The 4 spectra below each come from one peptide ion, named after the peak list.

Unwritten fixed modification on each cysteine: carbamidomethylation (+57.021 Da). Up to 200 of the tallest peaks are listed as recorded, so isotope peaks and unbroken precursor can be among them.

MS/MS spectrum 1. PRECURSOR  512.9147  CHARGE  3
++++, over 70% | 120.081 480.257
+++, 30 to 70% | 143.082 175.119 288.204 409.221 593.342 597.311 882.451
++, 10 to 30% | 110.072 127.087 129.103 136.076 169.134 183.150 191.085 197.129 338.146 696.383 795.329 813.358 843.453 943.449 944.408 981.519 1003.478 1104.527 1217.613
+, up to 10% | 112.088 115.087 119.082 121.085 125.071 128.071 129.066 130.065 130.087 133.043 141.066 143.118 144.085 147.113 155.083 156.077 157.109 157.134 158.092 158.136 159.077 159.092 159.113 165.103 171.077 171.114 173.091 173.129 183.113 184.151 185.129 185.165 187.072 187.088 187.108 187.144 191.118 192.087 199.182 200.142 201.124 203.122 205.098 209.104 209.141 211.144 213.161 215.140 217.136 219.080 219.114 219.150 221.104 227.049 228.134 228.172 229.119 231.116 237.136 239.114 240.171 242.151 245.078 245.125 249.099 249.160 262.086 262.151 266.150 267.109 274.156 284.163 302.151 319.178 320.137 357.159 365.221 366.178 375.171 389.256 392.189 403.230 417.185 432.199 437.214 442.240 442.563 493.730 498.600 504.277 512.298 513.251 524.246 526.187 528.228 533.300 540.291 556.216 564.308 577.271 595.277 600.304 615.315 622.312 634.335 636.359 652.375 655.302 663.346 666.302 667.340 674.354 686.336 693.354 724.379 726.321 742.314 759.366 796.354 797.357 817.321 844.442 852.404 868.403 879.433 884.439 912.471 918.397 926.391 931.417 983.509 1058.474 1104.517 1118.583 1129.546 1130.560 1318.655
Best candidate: SMAEHVSAMLAFSR (99%)
Chemical formula: C65H105N19O20S2
Observed mass: 1535.722 Da
Fragment matches: immonium H at 110.072, immonium R-NH3 at 112.088, immonium F at 120.081, immonium F isotope at 121.085, SA-H2O internal at 141.066, y1-H2O at 157.109, LA-CO internal at 157.134, y1-NH3 at 158.092, LA-CO internal isotope at 158.136, SA internal at 159.077, VS-CO internal at 159.113, y1 at 175.119, LA internal at 185.129, VS internal at 187.108, a2 at 191.085, AF-CO internal at 191.118, a2 isotope at 192.087, HV-CO internal at 209.141, b2 at 219.080, AF internal at 219.114, HV internal at 237.136, EH-CO internal at 239.114, y2-NH3 at 245.125, EH-H2O internal at 249.099, y2 at 262.151, EH internal at 267.109, AEH-H2O internal at 320.137, AEH internal at 338.146, EHV internal at 366.178, y3-NH3 at 392.189, y3 at 409.221, AEHV internal at 437.214, y4 at 480.257, a5 at 528.228, b5 at 556.216, y5 at 593.342, y11-H2O^2+ at 615.315, y6 at 724.379, b7 at 742.314, b8 at 813.358, y8 at 882.451, b9-H2O at 926.391, y9 at 981.519, y10 at 1118.583, y12 at 1318.655

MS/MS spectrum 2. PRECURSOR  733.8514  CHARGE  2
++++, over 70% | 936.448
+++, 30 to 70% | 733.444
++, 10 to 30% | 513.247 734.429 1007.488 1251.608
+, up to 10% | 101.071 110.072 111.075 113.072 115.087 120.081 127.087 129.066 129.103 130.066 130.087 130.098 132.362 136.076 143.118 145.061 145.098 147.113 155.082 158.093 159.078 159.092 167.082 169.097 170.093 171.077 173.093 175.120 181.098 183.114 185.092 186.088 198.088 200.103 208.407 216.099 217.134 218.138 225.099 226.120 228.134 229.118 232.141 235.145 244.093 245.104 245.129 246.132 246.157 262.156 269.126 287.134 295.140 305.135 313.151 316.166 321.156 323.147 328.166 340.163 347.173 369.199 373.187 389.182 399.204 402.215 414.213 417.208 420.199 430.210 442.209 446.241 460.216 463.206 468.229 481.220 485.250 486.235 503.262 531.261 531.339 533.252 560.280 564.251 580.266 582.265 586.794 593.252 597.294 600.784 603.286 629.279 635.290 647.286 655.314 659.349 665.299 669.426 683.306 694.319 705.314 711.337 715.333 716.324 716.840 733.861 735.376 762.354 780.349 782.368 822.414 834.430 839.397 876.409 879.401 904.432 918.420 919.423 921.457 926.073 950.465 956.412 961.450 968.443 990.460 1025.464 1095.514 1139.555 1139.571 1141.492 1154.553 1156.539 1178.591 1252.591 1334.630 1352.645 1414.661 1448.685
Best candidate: GGTPFAPGANPMHGR (99%)
Chemical formula: C63H95N21O18S
Observed mass: 1465.688 Da
Fragment matches: GA-CO internal at 101.071, immonium H at 110.072, immonium H isotope at 111.075, immonium F at 120.081, PG-CO internal at 127.087, GA internal at 129.066, PG internal at 155.082, y1-NH3 at 158.093, GT internal at 159.078, AP internal at 169.097, y1 at 175.120, AN internal at 186.088, b3-H2O at 198.088, b3 at 216.099, PF-CO internal at 217.134, PF-CO internal isotope at 218.138, APG internal at 226.120, y2 at 232.141, PF internal at 245.129, PF internal isotope at 246.132, b4-H2O at 295.140, b4 at 313.151, PFA internal at 316.166, PGAN internal at 340.163, y3 at 369.199, FAPG internal at 373.187, y8^2+ at 420.199, b5-H2O at 442.209, b5 at 460.216, a6 at 503.262, b6-H2O at 513.247, b6 at 531.261, y5-NH3 at 580.266, y5 at 597.294, y6-NH3 at 694.319, y6 at 711.337, y7 at 782.368, y8 at 839.397, y9-NH3 at 919.423, y9 at 936.448, y10-NH3 at 990.460, y10 at 1007.488, y11 at 1154.553, y12 at 1251.608, y13-H2O at 1334.630, y13 at 1352.645

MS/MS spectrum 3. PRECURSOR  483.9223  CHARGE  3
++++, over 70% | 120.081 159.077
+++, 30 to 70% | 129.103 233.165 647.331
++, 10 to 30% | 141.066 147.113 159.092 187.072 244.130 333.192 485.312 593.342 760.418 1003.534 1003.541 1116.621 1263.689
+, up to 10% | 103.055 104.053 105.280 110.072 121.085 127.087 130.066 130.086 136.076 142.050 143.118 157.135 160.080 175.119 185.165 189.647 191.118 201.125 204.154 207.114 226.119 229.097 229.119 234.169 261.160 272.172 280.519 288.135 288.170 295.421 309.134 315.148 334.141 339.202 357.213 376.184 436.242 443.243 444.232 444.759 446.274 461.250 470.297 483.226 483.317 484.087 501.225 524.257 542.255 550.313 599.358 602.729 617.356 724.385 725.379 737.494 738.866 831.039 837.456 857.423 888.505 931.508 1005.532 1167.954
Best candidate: DAFIDKIWQWK (99%)
Chemical formula: C71H100N16O17
Observed mass: 1448.745 Da
Fragment matches: immonium F at 120.081, immonium F isotope at 121.085, y1-H2O at 129.103, y1-NH3 at 130.086, y1 at 147.113, a2 at 159.077, immonium W at 159.092, a2 isotope at 160.080, b2 at 187.072, ID-CO internal at 201.125, ID internal at 229.119, FI-CO internal at 233.165, FI-CO internal isotope at 234.169, DK internal at 244.130, FI internal at 261.160, WQ internal at 315.148, y2 at 333.192, b3 at 334.141, IDK internal at 357.213, y6-NH3^2+ at 436.242, y3-H2O at 443.243, y6^2+ at 444.759, y3 at 461.250, IDKI internal at 470.297, WQW internal at 501.225, y4 at 647.331, prec^2+ at 725.379, y5 at 760.418, y6 at 888.505, y7 at 1003.534, y8 at 1116.621, y9 at 1263.689

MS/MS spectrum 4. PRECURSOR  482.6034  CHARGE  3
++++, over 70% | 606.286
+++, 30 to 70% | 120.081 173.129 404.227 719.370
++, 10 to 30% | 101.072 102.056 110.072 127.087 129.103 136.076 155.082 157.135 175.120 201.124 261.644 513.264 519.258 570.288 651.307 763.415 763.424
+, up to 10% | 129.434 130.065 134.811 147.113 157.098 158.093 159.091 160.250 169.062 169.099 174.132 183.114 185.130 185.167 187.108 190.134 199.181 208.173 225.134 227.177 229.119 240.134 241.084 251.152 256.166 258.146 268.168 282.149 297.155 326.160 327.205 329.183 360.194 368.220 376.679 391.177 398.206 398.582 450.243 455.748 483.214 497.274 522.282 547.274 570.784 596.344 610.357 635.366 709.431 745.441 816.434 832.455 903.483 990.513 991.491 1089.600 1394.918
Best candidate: TVGVVSALLSDTQR (99%)
Chemical formula: C61H108N18O22
Observed mass: 1444.788 Da
Fragment matches: immonium Q at 101.072, VG-CO internal at 129.103, VG internal at 157.098, AL-CO internal at 157.135, y1-NH3 at 158.093, VS-H2O internal at 169.099, a2 at 173.129, a2 isotope at 174.132, y1 at 175.120, b2-H2O at 183.114, AL internal at 185.130, VS internal at 187.108, LL-CO internal at 199.181, b2 at 201.124, LL internal at 227.177, b3-H2O at 240.134, VGV internal at 256.166, b3 at 258.146, y3 at 404.227, y4 at 519.258, b7-H2O at 596.344, y5 at 606.286, b8-H2O at 709.431, y6 at 719.370, y7 at 832.455, y10 at 1089.600

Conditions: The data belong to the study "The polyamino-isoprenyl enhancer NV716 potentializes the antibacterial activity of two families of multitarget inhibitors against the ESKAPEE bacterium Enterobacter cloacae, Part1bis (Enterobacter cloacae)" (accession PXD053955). Sample species: Enterobacter cloacae. The protease used was trypsin. Spectra were acquired on Q Exactive Plus. Note that fragments of known charge are reported as if singly charged.